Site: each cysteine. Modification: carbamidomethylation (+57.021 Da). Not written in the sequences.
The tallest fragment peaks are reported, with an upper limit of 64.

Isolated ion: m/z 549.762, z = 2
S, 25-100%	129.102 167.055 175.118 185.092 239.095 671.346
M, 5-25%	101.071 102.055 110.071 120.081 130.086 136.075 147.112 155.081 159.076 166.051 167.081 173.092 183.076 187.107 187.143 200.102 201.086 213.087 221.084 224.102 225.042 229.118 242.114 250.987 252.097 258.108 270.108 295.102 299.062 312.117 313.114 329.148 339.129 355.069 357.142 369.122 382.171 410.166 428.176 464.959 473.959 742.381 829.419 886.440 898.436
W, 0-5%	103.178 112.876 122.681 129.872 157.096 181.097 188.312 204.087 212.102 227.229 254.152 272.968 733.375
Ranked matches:
* DPGSAPNLGDR - secure
Mods: none | Elemental formula: C44H71N15O18 | Measured neutral mass: 1097.509 Da | Residues whose order the peaks leave open: D1-P2, P6-D10
Assignments: {"175.118": "y1+", "185.092": "a2+", "213.087": "b2+", "242.114": "a3+", "252.097": "b3-H2O+", "270.108": "b3+", "339.129": "b4-H2O+", "357.142": "b4+", "410.166": "b5-H2O+", "428.176": "b5+", "671.346": "y6+", "742.381": "y7+", "829.419": "y8+", "886.440": "y9+"}

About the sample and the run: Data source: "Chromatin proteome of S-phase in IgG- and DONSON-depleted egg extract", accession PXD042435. Organism of origin: Xenopus laevis. Sample conditions: material: egg extract replicating chromatin; fraction: band 06. The digesting enzyme was trypsin. The instrument used was Orbitrap Fusion Lumos.